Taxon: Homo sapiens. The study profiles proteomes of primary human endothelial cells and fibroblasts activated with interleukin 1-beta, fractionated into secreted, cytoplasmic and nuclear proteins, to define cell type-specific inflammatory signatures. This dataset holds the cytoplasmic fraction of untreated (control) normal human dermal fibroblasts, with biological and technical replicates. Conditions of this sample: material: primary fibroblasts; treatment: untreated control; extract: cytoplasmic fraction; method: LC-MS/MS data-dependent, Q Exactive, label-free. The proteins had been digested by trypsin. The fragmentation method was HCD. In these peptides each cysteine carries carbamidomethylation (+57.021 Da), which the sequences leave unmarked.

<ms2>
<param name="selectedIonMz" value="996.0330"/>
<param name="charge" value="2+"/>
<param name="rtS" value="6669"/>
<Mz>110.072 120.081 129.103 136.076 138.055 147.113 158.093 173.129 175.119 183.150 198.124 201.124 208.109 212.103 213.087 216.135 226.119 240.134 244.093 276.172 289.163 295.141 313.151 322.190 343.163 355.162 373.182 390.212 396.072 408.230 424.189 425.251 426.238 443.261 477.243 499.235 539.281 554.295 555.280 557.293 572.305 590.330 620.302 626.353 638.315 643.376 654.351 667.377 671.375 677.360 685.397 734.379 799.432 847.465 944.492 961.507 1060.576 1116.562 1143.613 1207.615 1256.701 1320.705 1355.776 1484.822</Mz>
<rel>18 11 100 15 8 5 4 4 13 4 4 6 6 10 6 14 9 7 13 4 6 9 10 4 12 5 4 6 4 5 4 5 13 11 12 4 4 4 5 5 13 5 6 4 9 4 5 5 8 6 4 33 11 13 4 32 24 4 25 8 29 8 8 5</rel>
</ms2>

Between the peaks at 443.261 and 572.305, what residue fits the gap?
Subtraction gives 129.044, which matches the residue mass of glutamate (E) (129.043).

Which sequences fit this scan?
  LSKNEVLM[Oxidation]VNIGSLSTGGR 0.99

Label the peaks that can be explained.
y8 at 734.379; y10 at 961.507; y13-CH4SO at 1256.701; y12-CH4SO at 1143.613; y11 at 1060.576; y9 at 847.465; b4-NH3 at 426.238; b5 at 572.305; y1 at 175.119; y5 at 477.243; internal-NEV at 343.163; b4 at 443.261; y12 at 1207.615; y13 at 1320.705; y14-CH4SO at 1355.776; b6 at 671.375; y7 at 677.360; y4 at 390.212; b2 at 201.124; y3 at 289.163; b6-NH3 at 654.351; y6 at 590.330; b4-H2O at 425.251; b5-NH3 at 555.280; b5-H2O at 554.295; y1-NH3 at 158.093; a2 at 173.129; a6 at 643.376; y4-NH3 at 373.182

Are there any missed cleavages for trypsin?
1, after K3.

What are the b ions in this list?
b2, b4, b5 and b6.